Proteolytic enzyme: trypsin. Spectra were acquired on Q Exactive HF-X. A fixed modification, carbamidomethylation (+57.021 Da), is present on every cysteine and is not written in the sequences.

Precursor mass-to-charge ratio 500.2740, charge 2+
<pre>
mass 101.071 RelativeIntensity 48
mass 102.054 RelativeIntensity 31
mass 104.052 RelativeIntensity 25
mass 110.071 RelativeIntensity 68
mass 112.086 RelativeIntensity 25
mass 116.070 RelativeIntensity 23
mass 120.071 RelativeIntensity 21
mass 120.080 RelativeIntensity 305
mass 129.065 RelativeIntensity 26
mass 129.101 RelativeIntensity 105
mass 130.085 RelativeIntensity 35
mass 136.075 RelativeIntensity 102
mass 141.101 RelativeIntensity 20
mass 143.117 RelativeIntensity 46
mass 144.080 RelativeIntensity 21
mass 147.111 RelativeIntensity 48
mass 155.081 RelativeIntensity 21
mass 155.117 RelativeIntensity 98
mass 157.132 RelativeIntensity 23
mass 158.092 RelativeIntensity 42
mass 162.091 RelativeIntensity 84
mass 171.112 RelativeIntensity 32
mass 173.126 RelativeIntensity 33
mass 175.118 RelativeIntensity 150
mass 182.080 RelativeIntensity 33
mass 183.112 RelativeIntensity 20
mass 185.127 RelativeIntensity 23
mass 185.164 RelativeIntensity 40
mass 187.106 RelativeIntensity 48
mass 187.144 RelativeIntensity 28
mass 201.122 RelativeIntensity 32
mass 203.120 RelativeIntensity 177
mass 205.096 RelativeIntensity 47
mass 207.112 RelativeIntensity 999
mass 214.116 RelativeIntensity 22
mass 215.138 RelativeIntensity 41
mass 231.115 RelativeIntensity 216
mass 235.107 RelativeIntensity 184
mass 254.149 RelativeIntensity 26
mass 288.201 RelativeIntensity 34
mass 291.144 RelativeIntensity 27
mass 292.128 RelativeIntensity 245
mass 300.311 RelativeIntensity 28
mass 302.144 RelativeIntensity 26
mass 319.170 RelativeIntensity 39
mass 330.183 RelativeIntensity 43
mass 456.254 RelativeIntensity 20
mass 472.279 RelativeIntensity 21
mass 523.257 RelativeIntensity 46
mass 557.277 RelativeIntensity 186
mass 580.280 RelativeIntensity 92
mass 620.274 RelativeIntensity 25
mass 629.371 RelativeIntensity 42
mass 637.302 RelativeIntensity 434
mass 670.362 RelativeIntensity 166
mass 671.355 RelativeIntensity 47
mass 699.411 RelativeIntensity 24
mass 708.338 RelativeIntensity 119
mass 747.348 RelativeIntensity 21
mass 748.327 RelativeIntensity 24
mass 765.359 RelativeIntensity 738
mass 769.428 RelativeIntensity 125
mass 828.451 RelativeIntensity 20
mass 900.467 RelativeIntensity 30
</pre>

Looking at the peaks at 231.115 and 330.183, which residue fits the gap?
The gap amounts to 99.068; the matching residue is valine (V) at residue mass 99.068.

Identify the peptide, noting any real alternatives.
- VMVLGGGPNR (confidence 98%)

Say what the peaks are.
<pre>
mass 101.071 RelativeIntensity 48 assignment unknown
mass 102.054 RelativeIntensity 31 assignment unknown
mass 104.052 RelativeIntensity 25 assignment imm. M
mass 110.071 RelativeIntensity 68 assignment unknown
mass 112.086 RelativeIntensity 25 assignment imm. R-NH3
mass 116.070 RelativeIntensity 23 assignment unknown
mass 120.071 RelativeIntensity 21 assignment unknown
mass 120.080 RelativeIntensity 305 assignment unknown
mass 129.065 RelativeIntensity 26 assignment unknown
mass 129.101 RelativeIntensity 105 assignment unknown
mass 130.085 RelativeIntensity 35 assignment unknown
mass 136.075 RelativeIntensity 102 assignment unknown
mass 141.101 RelativeIntensity 20 assignment unknown
mass 143.117 RelativeIntensity 46 assignment unknown
mass 144.080 RelativeIntensity 21 assignment unknown
mass 147.111 RelativeIntensity 48 assignment unknown
mass 155.081 RelativeIntensity 21 assignment unknown
mass 155.117 RelativeIntensity 98 assignment unknown
mass 157.132 RelativeIntensity 23 assignment unknown
mass 158.092 RelativeIntensity 42 assignment y1-NH3
mass 162.091 RelativeIntensity 84 assignment unknown
mass 171.112 RelativeIntensity 32 assignment unknown
mass 173.126 RelativeIntensity 33 assignment unknown
mass 175.118 RelativeIntensity 150 assignment y1
mass 182.080 RelativeIntensity 33 assignment unknown
mass 183.112 RelativeIntensity 20 assignment unknown
mass 185.127 RelativeIntensity 23 assignment unknown
mass 185.164 RelativeIntensity 40 assignment unknown
mass 187.106 RelativeIntensity 48 assignment unknown
mass 187.144 RelativeIntensity 28 assignment unknown
mass 201.122 RelativeIntensity 32 assignment unknown
mass 203.120 RelativeIntensity 177 assignment a2
mass 205.096 RelativeIntensity 47 assignment unknown
mass 207.112 RelativeIntensity 999 assignment unknown
mass 214.116 RelativeIntensity 22 assignment unknown
mass 215.138 RelativeIntensity 41 assignment unknown
mass 231.115 RelativeIntensity 216 assignment b2
mass 235.107 RelativeIntensity 184 assignment unknown
mass 254.149 RelativeIntensity 26 assignment unknown
mass 288.201 RelativeIntensity 34 assignment unknown
mass 291.144 RelativeIntensity 27 assignment unknown
mass 292.128 RelativeIntensity 245 assignment unknown
mass 300.311 RelativeIntensity 28 assignment unknown
mass 302.144 RelativeIntensity 26 assignment unknown
mass 319.170 RelativeIntensity 39 assignment unknown
mass 330.183 RelativeIntensity 43 assignment b3
mass 456.254 RelativeIntensity 20 assignment unknown
mass 472.279 RelativeIntensity 21 assignment unknown
mass 523.257 RelativeIntensity 46 assignment unknown
mass 557.277 RelativeIntensity 186 assignment y6
mass 580.280 RelativeIntensity 92 assignment unknown
mass 620.274 RelativeIntensity 25 assignment unknown
mass 629.371 RelativeIntensity 42 assignment unknown
mass 637.302 RelativeIntensity 434 assignment unknown
mass 670.362 RelativeIntensity 166 assignment y7
mass 671.355 RelativeIntensity 47 assignment unknown
mass 699.411 RelativeIntensity 24 assignment unknown
mass 708.338 RelativeIntensity 119 assignment unknown
mass 747.348 RelativeIntensity 21 assignment unknown
mass 748.327 RelativeIntensity 24 assignment unknown
mass 765.359 RelativeIntensity 738 assignment unknown
mass 769.428 RelativeIntensity 125 assignment y8
mass 828.451 RelativeIntensity 20 assignment unknown
mass 900.467 RelativeIntensity 30 assignment y9
</pre>

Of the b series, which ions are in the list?
b2 and b3.

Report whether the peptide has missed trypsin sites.
No site was missed.

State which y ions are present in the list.
y1, y6, y7, y8 and y9.